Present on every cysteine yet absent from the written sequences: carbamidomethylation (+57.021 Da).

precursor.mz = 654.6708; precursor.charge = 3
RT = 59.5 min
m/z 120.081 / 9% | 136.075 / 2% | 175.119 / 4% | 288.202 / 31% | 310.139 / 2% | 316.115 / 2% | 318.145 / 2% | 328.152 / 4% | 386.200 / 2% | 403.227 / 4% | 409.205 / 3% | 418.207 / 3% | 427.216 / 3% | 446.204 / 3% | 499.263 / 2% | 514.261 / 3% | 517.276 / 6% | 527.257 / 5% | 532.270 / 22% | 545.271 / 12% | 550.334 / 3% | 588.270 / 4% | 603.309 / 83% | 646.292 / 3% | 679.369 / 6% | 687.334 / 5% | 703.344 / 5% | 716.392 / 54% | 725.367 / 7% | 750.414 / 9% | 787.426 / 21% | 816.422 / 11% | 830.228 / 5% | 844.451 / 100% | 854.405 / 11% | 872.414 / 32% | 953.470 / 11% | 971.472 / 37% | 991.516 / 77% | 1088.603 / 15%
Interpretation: VGAGPYPTEVFGALAEDLR
Posterior probability: 99%
PTMs: none; Chemical formula: C89H136N22O28; Theoretical neutral mass: 1960.9894 Da; Precursor error: +0.6 ppm; Bond coverage: 11 of 18; Protein: Adenylosuccinate synthetase (PPAR00522_LOCUS1097, A0A7S0UPU2); Residues: 321-339; Order not shown by the fragments: V1-Y6, P7-E9
Identified fragments:
m/z 120.081 / 9% "immonium F" | 136.075 / 2% "immonium Y" | 175.119 / 4% "y1+" | 288.202 / 31% "y2+" | 310.139 / 2% "int(PTE-H2O)" | 316.115 / 2% "int(AED)" | 318.145 / 2% "int(GPY)" | 328.152 / 4% "int(PTE)" | 386.200 / 2% "y3-NH3+" | 403.227 / 4% "y3+" | 409.205 / 3% "unknown" | 418.207 / 3% "unknown" | 427.216 / 3% "int(PTEV)" | 446.204 / 3% "unknown" | 499.263 / 2% "unknown" | 514.261 / 3% "y4-H2O+" | 517.276 / 6% "a6+" | 527.257 / 5% "b6-H2O+" | 532.270 / 22% "y4+" | 545.271 / 12% "b6+" | 550.334 / 3% "unknown" | 588.270 / 4% "int(PYPTE)" | 603.309 / 83% "y5+" | 646.292 / 3% "unknown" | 679.369 / 6% "unknown" | 687.334 / 5% "int(PYPTEV)" | 703.344 / 5% "unknown" | 716.392 / 54% "y6+" | 725.367 / 7% "b8-H2O+" | 750.414 / 9% "unknown" | 787.426 / 21% "y7+" | 816.422 / 11% "unknown" | 830.228 / 5% "unknown" | 844.451 / 100% "y8+" | 854.405 / 11% "b9-H2O+" | 872.414 / 32% "b9+" | 953.470 / 11% "b10-H2O+" | 971.472 / 37% "b10+" | 991.516 / 77% "y9+" | 1088.603 / 15% "unknown"

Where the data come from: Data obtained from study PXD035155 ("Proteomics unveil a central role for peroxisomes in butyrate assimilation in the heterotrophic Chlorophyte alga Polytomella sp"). Species of origin: Polytomella sp. SAG 198.80. The sample: strain: SAG 198.80; material: cells; medium: HAP medium with acetate (1 gC/L); time: exponential growth phase. Proteins were cut into peptides with trypsin. Instrument of acquisition: Q Exactive HF.